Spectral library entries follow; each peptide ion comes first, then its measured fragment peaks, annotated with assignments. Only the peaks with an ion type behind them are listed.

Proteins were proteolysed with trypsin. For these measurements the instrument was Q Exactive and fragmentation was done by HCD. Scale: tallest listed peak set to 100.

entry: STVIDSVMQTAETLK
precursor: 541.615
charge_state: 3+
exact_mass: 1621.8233
mzs: [101.071, 104.053, 129.102, 130.086, 147.112, 161.091, 171.075, 173.091, 173.128, 183.112, 185.164, 189.086, 201.122, 203.065, 213.159, 215.138, 229.117, 260.105, 260.195, 270.143, 284.122, 288.154, 298.139, 302.133, 316.150, 328.185, 361.242, 386.710, 415.216, 472.272, 490.285, 561.321, 585.285, 662.368, 772.413, 773.403, 790.426, 903.450, 921.466]
intensities: [23, 100, 55, 21, 40, 35, 19, 10, 12, 8, 35, 39, 14, 10, 17, 10, 17, 15, 19, 64, 25, 16, 16, 24, 9, 9, 28, 17, 11, 8, 13, 26, 8, 50, 9, 27, 24, 10, 22]
ann: ["imm Q", "imm M", "y1-H2O+", "y1-NH3+", "y1+", "a2+", "b2-H2O+", "internal TA", "internal TV-CO", "internal TV-H2O", "internal VI-CO", "b2+", "internal TV", "internal DS", "internal VI", "internal TL", "internal ID", "internal MQ", "y2+", "b3-H2O+", "internal DSV-H2O", "b3+", "internal IDS-H2O", "internal DSV", "internal IDS", "internal VID", "y3+", "y7-H2O++", "internal VIDS", "y4-H2O+", "y4+", "y5+", "b6-H2O+", "y6+", "y7-H2O+", "y7-NH3+", "y7+", "y8-H2O+", "y8+"]
How sure: near certain, 99%

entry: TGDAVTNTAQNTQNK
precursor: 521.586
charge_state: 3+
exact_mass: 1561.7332
mzs: [101.071, 129.102, 130.086, 131.081, 147.113, 159.076, 244.092, 261.155, 274.103, 317.145, 327.130, 345.140, 357.676, 372.188, 416.215, 444.211, 490.258, 604.303, 714.345, 715.339, 732.363, 803.394]
intensities: [35, 100, 27, 31, 56, 57, 18, 48, 48, 18, 22, 48, 14, 30, 17, 24, 26, 35, 19, 38, 41, 18]
ann: ["imm Q", "y1-H2O+", "y1-NH3+", "y2++", "y1+", "b2+", "internal GDA", "y2+", "b3+", "a4+", "b4-H2O+", "b4+", "y6-H2O++", "y3-NH3+", "a5+", "b5+", "y4+", "y5+", "y6-H2O+", "y6-NH3+", "y6+", "y7+"]
How sure: near certain, 99%

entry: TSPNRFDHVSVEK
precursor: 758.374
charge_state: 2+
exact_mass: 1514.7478
mzs: [129.102, 130.086, 147.113, 171.076, 189.086, 258.143, 276.154, 375.221, 462.253, 478.221, 527.754, 562.264, 571.268, 611.798, 676.313, 685.324, 698.378, 818.364, 955.433]
intensities: [48, 21, 44, 21, 100, 27, 16, 20, 24, 37, 17, 53, 33, 18, 13, 32, 15, 34, 21]
ann: ["y1-H2O+", "y1-NH3+", "y1+", "b2-H2O+", "b2+", "a3+", "y2+", "y3+", "y4+", "b8++", "b9++", "b10-H2O++", "b10++", "b11-H2O++", "b12-H2O++", "b12++", "y6+", "b7+", "b8+"]
How sure: very likely, 90%

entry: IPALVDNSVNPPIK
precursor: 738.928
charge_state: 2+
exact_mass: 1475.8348
mzs: [129.102, 130.086, 147.113, 183.149, 211.144, 260.197, 282.181, 308.196, 357.249, 367.271, 381.248, 395.263, 436.291, 454.302, 496.274, 568.343, 682.382, 754.442, 868.488, 983.512, 1082.581, 1195.677, 1266.712]
intensities: [27, 21, 32, 26, 37, 13, 100, 7, 15, 17, 21, 12, 7, 92, 7, 15, 16, 10, 15, 35, 27, 12, 11]
ann: ["y1-H2O+", "y1-NH3+", "y1+", "a2+", "b2+", "y2+", "b3+", "internal PPI", "y3+", "a4+", "internal PALV", "b4+", "y4-H2O+", "y4+", "internal PALVD", "y5+", "y13++", "y7+", "y8+", "y9+", "y10+", "y11+", "y12+"]
How sure: near certain, 99%